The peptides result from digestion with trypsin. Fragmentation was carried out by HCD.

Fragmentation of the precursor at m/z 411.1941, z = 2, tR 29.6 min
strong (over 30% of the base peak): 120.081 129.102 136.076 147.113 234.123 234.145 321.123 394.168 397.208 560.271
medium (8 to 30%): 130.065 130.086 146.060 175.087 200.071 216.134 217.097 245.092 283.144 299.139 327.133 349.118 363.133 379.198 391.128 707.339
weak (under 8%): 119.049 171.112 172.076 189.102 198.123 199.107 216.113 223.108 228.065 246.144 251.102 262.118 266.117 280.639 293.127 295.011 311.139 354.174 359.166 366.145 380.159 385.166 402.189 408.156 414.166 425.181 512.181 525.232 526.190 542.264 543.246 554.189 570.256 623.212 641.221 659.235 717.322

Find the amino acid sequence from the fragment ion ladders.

From precursor m/z 411.1941 and charge 2+, the neutral mass comes to 820.374 Da.

The y ions, taken from the C-terminus, build up from water plus a proton (19.018):
y1 147.113: +128.095 = K
y2 234.145: +87.032 = S
y3 397.208: +163.063 = Y
y4 560.271: +163.063 = Y
y5 707.339: +147.068 = F
From the final y ion to the full peptide (MH+): 114.04 = N

b series, N-terminal end first, starting from the mass of a proton (1.007):
b2 262.118: +261.111 = a mass that would fit F + N
b3 425.181: +163.063 = Y
From the last b ion to the whole peptide (MH+, less water): 378.19 = a gap, not read here

Calculated mass 820.376 Da; matched peptide NFYYSK.

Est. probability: 98%
Identified fragments: 147.113 (y1 +K), 234.145 (y2 +S), 397.208 (y3 +Y), 560.271 (y4 +Y), 280.639 (y4++), 707.339 (y5 +F), 354.174 (y5++), 262.118 (b2 +NF), 425.181 (b3 +Y), 129.102 (y1-H2O), 130.086 (y1-NH3), 216.134 (y2-H2O), 379.198 (y3-H2O), 542.264 (y4-H2O), 543.246 (y4-NH3), 245.092 (b2-NH3), 408.156 (b3-NH3), 234.123 (a2), 402.189 (precursor-H2O++), 223.108 (int YS-CO), 251.102 (int YS), 283.144 (int FY-CO), 299.139 (int YY-CO), 311.139 (int FY), 327.133 (int YY), 414.166 (int YYS), 120.081 (imm F), 136.076 (imm Y)